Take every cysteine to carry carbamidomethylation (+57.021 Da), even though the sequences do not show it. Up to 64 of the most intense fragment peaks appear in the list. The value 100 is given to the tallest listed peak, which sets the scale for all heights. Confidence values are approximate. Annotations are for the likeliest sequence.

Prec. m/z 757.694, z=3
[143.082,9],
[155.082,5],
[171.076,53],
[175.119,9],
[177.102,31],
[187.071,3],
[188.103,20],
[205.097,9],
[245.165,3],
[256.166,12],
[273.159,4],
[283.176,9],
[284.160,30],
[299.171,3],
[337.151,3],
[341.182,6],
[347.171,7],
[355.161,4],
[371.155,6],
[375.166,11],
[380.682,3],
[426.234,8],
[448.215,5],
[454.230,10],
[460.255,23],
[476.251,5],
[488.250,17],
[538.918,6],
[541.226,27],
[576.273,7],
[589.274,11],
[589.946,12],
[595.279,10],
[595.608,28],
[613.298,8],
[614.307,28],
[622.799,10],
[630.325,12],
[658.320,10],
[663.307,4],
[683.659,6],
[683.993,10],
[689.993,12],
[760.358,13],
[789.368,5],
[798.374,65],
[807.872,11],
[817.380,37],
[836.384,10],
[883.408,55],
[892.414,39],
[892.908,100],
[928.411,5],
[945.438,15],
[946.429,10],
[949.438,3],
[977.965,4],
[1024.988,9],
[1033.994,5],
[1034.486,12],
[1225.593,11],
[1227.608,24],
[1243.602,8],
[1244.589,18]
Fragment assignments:
ion	m/z
y17-18^2	798.374
y19-18^2	883.408
internal-P[+15.9949]G	171.076
y19^2	892.414
y9	817.380
a2	177.102
internal-P[+15.9949]GL	284.160
y13^2	614.307
internal-P[+15.9949]SGEPG	541.226
y13	1227.608
a5	460.255
b5	488.250
y10	945.438
y8	760.358
a7	630.325
b4	375.166
internal-P[+15.9949]GLP[+15.9949]G	454.230
b7	658.320
y22-18^2	1024.988
internal-P[+15.9949]G-28	143.082
internal-PGK	283.176
y1	175.119
b2	205.097
a4	347.171
y6	576.273
internal-GLP[+15.9949]G	341.182
internal-P[+15.9949]GP[+15.9949]S	371.155
y4	448.215
y10-17	928.411
y22^2	1033.994
internal-PG	155.082
y7	663.307
y8^2	380.682
internal-GE	187.071
Putative IDs:
* GFP[+15.9949]GLP[+15.9949]GP[+15.9949]SGEPGKQGPSGASGER	possible
* GFP[+15.9949]GLP[+15.9949]GPSGEP[+15.9949]GKQGPSGASGER	unlikely
The doubt is over which residue is modified.

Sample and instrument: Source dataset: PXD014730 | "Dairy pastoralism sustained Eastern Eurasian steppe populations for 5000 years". Derived from Homo sapiens. Ancient dental calculus from individuals at archaeological sites in the Eastern Eurasian steppe was analysed by shotgun proteomics to detect dietary milk proteins. The aim was to date the onset of ruminant and horse dairying across about 5000 years. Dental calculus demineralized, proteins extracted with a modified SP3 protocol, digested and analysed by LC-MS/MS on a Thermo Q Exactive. Sample conditions: material: dental calculus; extract: demineralized, SP3 protein extraction. Proteolysis: trypsin. Which instrument? Q Exactive.